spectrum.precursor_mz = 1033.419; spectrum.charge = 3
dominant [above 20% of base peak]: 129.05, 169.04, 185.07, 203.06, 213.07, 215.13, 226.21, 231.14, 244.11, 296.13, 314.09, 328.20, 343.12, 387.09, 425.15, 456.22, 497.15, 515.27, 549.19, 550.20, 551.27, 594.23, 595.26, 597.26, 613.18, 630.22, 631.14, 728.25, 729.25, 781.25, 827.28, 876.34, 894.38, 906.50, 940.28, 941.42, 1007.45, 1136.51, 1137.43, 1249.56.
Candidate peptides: not identified

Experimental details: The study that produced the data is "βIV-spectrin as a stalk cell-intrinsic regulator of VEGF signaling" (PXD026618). Sample species: Mus musculus. Experimental condition: material: endothelial cells; extract: phosphopeptide enrichment, TiO2. Instrument | Orbitrap Fusion Lumos. Fragments were measured at unit resolution, so match them within 0.5 m/z.